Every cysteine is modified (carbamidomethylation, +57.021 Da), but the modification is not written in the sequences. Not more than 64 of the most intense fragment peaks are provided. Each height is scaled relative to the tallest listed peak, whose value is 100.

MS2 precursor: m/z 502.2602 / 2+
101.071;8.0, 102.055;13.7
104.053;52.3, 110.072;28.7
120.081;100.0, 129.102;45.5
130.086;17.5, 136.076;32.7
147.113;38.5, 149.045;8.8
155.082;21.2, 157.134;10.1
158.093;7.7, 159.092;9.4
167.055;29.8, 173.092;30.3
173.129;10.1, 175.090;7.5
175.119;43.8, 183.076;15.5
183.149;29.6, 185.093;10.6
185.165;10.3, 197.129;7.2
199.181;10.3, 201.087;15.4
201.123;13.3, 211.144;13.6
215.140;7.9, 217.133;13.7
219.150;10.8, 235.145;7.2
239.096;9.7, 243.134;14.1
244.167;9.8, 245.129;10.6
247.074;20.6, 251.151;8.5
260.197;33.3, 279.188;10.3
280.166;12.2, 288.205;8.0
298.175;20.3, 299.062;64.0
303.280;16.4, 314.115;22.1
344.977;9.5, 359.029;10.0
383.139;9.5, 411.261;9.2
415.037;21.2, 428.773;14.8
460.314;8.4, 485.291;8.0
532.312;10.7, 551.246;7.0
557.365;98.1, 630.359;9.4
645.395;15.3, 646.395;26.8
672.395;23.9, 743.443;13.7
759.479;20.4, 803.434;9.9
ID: EAMDPSILK - almost certain
Chemical formula: C43H74N10O15S
Share of listed intensity explained: 38%
Backbone bonds with an ion: 6 of 8
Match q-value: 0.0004
Protein: Vesicle-fusing ATPase (NSF, P46459)
Protein positions: 153-161
Measured neutral mass: 1002.506 Da
Specificity: one end was not made by the enzyme
Order taken from the database: E1-A2, S6-I7
Identified fragments:
mz,ion
147.11,y1
260.20,y2
460.31,y4
557.37,y5
279.19,y5^2+
672.40,y6
803.43,y7
201.09,b2
129.10,y1-H2O
130.09,y1-NH3
183.08,b2-H2O
314.12,b3-H2O
102.06,a1
173.09,a2
280.17,int(PSI-H2O)
298.18,int(PSI)
411.26,int(PSIL)
104.05,immonium M

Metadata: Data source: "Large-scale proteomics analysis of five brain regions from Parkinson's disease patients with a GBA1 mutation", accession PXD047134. The sample under study is from Homo sapiens. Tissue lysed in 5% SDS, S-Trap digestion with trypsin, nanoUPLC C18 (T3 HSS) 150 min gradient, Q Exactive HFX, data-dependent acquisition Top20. Sample details: material: brain tissue; clinical group: idiopathic Parkinson's disease. The digestion used trypsin. Peptide fragmentation: HCD.